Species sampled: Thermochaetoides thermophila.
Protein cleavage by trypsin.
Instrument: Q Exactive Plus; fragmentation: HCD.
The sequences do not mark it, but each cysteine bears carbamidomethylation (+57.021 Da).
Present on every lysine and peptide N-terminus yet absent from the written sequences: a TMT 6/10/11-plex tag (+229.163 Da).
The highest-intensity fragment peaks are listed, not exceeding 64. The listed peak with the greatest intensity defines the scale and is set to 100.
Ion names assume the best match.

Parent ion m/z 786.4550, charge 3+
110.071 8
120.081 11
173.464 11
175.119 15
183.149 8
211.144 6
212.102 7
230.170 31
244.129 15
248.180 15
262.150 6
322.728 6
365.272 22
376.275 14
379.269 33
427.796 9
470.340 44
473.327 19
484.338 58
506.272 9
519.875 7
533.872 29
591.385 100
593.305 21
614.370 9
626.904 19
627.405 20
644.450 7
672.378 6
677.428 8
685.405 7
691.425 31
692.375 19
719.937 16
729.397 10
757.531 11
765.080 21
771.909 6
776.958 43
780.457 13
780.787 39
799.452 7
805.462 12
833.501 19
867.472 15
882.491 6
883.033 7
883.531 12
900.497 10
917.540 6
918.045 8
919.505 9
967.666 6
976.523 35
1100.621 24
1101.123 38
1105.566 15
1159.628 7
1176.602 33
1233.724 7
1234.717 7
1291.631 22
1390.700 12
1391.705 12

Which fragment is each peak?
591.385 -> b7++; 484.338 -> b5++; 776.958 -> b11++; 780.787 -> p-NH3+++; 976.523 -> y9; 1176.602 -> y11; 379.269 -> b3++; 691.425 -> b9++; 230.170 -> tag ion; 533.872 -> b6++; 1291.631 -> y12; 593.305 -> y5; 627.405 -> b8++ 13C; 626.904 -> b8++; 833.501 -> b12++; 692.375 -> y6; 719.937 -> b10++; 175.119 -> y1; 1105.566 -> y10; 780.457 -> p-H2O+++; 1391.705 -> y13 13C; 1390.700 -> y13; 883.531 -> b13++ 13C; 805.462 -> y7; 757.531 -> b3; 427.796 -> b4++; 919.505 -> y8; 506.272 -> y4; 918.045 -> b14-NH3++; 183.149 -> internal LP-CO; 644.450 -> b2; 883.033 -> b13++; 967.666 -> b5; 211.144 -> internal LP; 322.728 -> b2++; 262.150 -> y2; 917.540 -> b14-H2O++

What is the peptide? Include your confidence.
- GKLPIVDAEGNLVSMISR [99%]

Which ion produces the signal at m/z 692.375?
Assignment for m/z 692.375: y6, i.e. the last 6 residues (VSMISR), charge 1+.

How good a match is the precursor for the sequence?
Calculated m/z 786.4591 implies an error of -5.2 ppm.